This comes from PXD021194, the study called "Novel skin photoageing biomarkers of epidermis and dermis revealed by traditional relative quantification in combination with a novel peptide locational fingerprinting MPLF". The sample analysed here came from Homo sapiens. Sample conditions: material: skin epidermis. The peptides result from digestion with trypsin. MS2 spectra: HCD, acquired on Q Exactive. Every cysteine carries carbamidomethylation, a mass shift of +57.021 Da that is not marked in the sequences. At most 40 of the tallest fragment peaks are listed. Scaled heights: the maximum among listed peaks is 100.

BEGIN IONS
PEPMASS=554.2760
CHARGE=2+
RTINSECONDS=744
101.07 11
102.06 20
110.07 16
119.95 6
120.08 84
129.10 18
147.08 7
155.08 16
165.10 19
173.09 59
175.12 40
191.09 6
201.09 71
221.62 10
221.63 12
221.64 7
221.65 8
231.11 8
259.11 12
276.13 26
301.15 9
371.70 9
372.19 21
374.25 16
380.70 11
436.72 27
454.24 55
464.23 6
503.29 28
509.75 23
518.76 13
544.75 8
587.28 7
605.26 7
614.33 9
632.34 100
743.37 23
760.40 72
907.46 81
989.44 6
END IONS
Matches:
1. AEFQEEAKR, confident
Modified residues: none | Formula: C47H74N14O17 | Calculated monoisotopic mass: 1106.5356 Da | Explained intensity: 79% | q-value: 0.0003 | Neutral mass: 1106.537 Da
Fragment assignments:
175.12,y1
374.25,y3
503.29,y4
632.34,y5
760.40,y6
380.70,y6²⁺
907.46,y7
454.24,y7²⁺
518.76,y8²⁺
201.09,b2
605.26,b5
614.33,y5-H2O
743.37,y6-NH3
371.70,y6-H2O²⁺
372.19,y6-NH3²⁺
509.75,y8-H2O²⁺
173.09,a2
276.13,internal-FQ
101.07,Imm-Q
102.06,Imm-E
120.08,Imm-F